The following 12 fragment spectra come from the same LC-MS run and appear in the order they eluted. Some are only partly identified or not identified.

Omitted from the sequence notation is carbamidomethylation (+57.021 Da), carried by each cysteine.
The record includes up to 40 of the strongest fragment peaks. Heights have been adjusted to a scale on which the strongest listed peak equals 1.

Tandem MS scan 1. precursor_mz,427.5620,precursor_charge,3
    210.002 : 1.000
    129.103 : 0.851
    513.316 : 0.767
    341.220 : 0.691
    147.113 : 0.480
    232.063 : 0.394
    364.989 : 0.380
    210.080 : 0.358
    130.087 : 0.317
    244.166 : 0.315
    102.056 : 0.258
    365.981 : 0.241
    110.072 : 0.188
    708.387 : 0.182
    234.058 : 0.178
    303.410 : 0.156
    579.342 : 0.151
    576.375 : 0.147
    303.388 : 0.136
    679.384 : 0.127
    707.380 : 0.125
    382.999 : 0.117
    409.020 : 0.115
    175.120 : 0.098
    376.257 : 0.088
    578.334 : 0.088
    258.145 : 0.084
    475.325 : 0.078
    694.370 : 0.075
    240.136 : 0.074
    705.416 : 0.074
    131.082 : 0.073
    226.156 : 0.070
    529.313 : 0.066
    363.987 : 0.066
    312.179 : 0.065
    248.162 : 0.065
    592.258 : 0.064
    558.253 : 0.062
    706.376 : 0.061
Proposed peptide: KSDGSTETVKTK - very likely
Calculated monoisotopic mass: 1279.6620 Da; Backbone bonds with an ion: 6 of 11
Ion assignments: 102.056 imm(E), 129.103 y1-H2O, 130.087 y1-NH3, 147.113 y1, 248.162 y2, 376.257 y3, 475.325 y4, 558.253 b6-H2O, 576.375 y5, 705.416 y6

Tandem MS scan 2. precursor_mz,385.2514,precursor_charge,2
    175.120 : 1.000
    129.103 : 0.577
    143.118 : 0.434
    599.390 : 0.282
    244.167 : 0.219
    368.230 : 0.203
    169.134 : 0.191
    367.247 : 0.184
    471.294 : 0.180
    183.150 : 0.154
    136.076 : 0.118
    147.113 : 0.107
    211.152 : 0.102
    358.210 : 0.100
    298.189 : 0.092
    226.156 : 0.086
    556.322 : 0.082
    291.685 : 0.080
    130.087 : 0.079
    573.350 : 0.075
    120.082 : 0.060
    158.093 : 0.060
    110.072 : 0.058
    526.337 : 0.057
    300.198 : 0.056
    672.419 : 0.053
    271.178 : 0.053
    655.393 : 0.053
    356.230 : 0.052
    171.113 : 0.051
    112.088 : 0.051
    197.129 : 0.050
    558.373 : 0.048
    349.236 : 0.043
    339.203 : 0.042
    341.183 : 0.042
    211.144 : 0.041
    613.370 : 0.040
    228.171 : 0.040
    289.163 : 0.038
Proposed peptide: VKALNPK - very likely
Calculated monoisotopic mass: 768.4858 Da; Backbone bonds with an ion: 5 of 6
Ion assignments: 129.103 y1-H2O, 130.087 y1-NH3, 147.113 y1, 211.144 b2-NH3, 226.156 y2-H2O, 228.171 b2, 244.167 y2, 341.183 y3-NH3, 358.210 y3, 471.294 y4, 526.337 b5

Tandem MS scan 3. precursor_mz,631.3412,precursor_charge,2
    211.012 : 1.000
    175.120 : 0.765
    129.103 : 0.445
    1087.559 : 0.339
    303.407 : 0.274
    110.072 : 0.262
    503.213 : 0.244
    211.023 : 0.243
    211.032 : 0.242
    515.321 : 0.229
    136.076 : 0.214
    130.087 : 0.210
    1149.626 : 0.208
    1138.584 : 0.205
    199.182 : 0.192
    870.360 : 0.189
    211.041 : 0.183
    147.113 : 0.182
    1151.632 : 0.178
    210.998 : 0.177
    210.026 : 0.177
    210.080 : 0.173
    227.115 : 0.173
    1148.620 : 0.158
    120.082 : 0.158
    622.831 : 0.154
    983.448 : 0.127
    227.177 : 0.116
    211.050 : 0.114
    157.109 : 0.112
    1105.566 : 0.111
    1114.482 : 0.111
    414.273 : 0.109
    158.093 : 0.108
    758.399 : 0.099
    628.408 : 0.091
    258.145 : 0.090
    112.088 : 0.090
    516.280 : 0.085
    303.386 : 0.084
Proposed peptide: RTAAVCVITDR - likely
Ion assignments: 112.088 imm(R-NH3), 157.109 y1-H2O, 158.093 y1-NH3, 175.120 y1, 622.831 prec-NH3^2, 758.399 b7, 1087.559 b10, 1105.566 y10

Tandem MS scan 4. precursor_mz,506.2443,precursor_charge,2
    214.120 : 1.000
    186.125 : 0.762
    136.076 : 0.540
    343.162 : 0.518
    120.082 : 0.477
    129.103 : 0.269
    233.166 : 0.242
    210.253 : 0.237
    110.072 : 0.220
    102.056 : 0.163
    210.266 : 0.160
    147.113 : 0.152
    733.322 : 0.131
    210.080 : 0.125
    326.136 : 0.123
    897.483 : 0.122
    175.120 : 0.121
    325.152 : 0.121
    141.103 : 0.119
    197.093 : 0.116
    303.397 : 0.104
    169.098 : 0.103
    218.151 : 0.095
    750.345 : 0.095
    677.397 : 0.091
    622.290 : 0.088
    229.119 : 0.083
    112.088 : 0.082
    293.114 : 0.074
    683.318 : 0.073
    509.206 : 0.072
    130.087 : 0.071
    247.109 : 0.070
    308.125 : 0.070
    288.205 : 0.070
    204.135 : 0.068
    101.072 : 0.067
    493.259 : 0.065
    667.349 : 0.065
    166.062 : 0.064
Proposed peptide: unknown

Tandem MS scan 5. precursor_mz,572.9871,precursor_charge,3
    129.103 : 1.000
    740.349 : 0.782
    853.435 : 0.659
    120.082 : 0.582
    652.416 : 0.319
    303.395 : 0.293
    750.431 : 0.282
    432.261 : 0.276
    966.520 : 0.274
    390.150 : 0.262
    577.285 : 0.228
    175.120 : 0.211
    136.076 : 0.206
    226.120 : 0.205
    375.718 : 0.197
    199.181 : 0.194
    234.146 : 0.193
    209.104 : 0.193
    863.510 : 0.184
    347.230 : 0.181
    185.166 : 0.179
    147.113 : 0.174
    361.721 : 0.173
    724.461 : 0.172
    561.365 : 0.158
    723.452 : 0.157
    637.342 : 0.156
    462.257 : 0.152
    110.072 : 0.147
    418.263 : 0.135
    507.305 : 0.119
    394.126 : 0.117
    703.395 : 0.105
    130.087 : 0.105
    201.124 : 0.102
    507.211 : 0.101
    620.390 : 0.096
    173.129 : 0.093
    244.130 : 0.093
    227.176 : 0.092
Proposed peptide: not identified

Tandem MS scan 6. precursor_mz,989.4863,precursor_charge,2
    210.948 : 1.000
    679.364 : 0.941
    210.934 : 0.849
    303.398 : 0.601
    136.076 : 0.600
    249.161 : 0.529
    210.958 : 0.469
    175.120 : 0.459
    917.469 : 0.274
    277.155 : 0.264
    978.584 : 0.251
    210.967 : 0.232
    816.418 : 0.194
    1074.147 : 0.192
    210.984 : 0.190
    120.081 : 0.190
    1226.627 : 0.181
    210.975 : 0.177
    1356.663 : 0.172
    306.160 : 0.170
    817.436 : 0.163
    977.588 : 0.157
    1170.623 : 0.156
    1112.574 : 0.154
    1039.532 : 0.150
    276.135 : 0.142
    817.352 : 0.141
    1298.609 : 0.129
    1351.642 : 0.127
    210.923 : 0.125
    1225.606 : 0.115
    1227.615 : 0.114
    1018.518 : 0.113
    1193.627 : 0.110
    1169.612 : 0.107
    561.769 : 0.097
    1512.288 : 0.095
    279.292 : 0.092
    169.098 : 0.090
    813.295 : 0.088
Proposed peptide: no reliable match

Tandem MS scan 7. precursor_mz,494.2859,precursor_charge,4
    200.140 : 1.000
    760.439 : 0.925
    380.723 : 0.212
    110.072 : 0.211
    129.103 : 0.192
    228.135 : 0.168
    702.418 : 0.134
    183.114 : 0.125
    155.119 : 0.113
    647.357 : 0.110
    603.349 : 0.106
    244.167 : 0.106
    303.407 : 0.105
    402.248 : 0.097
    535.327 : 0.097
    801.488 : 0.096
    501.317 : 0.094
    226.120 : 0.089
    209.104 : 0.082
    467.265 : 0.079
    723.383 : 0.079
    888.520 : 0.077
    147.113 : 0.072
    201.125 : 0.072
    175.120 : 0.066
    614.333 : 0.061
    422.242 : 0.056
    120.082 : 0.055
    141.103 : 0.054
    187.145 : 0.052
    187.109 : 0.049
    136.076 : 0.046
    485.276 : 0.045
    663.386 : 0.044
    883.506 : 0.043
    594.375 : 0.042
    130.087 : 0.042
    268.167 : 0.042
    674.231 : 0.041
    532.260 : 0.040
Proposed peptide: no peptide assigned

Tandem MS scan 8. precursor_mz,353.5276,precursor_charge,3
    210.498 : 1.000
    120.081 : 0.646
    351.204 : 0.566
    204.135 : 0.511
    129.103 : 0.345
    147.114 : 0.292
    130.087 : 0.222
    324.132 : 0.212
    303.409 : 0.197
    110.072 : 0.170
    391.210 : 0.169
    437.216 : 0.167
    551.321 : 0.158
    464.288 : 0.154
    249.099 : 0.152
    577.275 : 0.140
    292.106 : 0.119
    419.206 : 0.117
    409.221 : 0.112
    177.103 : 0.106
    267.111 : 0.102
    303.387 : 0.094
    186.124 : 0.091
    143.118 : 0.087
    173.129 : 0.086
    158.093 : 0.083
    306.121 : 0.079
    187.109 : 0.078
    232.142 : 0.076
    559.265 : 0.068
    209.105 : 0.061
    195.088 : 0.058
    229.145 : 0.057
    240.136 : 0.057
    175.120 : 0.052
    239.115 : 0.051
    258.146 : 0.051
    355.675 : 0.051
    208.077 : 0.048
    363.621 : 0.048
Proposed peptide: no confident match

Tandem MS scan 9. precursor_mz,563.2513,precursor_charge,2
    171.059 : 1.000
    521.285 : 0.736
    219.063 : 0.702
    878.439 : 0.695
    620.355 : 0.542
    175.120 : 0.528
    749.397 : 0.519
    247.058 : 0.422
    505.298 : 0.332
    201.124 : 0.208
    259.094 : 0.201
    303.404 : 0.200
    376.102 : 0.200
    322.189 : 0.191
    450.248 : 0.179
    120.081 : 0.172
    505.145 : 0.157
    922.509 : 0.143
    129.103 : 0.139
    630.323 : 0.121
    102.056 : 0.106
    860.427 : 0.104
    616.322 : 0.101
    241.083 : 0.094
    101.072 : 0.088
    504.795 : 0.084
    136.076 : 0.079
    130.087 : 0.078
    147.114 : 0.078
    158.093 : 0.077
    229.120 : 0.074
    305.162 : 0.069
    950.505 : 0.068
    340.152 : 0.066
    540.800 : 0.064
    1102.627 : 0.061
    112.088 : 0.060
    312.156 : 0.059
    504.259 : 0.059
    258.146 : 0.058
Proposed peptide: no reliable match

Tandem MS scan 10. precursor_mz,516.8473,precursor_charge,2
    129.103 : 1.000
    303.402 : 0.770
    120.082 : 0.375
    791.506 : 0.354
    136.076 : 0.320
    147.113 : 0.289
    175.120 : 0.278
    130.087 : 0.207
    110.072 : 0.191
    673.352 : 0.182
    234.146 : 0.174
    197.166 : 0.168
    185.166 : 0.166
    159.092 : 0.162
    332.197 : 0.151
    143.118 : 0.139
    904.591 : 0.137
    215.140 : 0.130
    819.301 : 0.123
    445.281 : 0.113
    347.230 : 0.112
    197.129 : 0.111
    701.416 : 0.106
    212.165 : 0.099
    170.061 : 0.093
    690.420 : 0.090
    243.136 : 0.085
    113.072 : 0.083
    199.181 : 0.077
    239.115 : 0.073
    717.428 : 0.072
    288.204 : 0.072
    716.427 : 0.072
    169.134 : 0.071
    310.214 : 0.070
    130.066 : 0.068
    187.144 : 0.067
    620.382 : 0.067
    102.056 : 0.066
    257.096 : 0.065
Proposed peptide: KIFALILSK - very likely
Calculated monoisotopic mass: 1031.6743 Da; Backbone bonds with an ion: 5 of 8
Ion assignments: 120.082 imm(F), 129.103 y1-H2O, 130.087 y1-NH3, 147.113 y1, 234.146 y2, 332.197 int(IFA), 347.230 y3, 445.281 int(IFAL), 791.506 y7, 904.591 y8

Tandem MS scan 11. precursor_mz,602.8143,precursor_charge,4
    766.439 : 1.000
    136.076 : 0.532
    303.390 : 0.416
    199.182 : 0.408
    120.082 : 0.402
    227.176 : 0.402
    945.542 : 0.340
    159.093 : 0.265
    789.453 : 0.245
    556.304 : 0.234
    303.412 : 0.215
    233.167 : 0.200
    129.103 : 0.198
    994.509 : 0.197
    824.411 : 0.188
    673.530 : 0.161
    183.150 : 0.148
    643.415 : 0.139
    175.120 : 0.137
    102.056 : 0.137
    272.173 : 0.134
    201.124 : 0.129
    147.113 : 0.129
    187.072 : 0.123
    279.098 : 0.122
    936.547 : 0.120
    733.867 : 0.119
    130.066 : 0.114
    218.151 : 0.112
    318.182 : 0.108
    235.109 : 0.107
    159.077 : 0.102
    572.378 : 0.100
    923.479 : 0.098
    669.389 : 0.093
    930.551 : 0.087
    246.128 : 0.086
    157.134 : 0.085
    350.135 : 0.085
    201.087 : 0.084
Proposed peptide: WGPRPTEVAYDAEGLPIFHPR - very likely
Calculated monoisotopic mass: 2407.2073 Da; Backbone bonds with an ion: 9 of 20
Ion assignments: 102.056 imm(E), 120.082 imm(F), 136.076 imm(Y), 159.077 int(DA-CO), 159.093 imm(W), 175.120 y1, 187.072 int(DA), 201.087 int(AE), 235.109 int(AY), 272.173 y2, 279.098 int(YD), 350.135 int(AYD), 556.304 y4, 669.389 y5, 766.439 y6, 824.411 b7, 923.479 b8, 936.547 y8, 994.509 b9

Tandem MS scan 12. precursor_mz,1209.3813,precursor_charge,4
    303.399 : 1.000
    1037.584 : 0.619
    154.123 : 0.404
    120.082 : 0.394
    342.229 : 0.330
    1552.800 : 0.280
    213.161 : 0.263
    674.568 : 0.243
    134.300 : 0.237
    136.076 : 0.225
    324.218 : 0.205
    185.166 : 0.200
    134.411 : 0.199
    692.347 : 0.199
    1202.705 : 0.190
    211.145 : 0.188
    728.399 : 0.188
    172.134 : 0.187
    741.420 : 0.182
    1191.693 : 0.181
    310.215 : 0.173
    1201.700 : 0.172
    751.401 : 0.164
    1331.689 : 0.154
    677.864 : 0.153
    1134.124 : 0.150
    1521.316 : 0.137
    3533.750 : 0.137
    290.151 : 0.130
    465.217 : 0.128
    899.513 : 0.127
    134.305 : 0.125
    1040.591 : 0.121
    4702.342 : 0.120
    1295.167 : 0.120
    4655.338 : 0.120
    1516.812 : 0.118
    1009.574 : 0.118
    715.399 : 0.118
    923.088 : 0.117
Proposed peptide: no reliable match

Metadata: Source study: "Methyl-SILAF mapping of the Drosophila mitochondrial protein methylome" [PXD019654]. Organism of origin: Drosophila melanogaster. Protease for the digest: trypsin. Precursors were fragmented using HCD.